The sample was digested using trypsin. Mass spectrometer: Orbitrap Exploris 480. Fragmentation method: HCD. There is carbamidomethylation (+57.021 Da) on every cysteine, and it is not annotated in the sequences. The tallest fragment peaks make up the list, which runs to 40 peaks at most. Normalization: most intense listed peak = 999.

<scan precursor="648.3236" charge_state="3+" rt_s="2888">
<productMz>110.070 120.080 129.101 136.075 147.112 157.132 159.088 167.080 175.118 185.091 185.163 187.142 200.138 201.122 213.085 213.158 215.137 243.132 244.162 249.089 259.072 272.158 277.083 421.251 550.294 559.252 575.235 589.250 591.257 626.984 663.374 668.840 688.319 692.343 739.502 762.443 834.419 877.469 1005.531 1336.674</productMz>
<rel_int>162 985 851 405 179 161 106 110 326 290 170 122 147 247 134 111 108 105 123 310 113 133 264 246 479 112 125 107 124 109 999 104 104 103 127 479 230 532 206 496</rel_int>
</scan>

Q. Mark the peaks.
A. 175.118 [y_1 +R], 421.251 [y_3 +FV], 550.294 [y_4 +E], 663.374 [y_5 +L], 762.443 [y_6 +V], 877.469 [y_7 +D], 1005.531 [y_8 +Q], 1336.674 [y_11 +PSF], 668.840 [y_11²⁺], 277.083 [b_2 +M(+15.99)E], 591.257 [b_10²⁺], 213.085 [b_2-CH4SO], 259.072 [b_2-H2O], 688.319 [b_12-H2O²⁺], 249.089 [a_2], 626.984 [parent-CH4SO³⁺], 167.080 [PS-H2O internal], 185.091 [PS internal], 185.163 [VL-CO internal], 213.158 [VL internal], 215.137 [LE-CO internal], 243.132 [LE internal], 120.080 [F immonium]

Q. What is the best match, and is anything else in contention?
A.
  M(+15.99)ETTKPSFQDVLEFVR, probability 0.99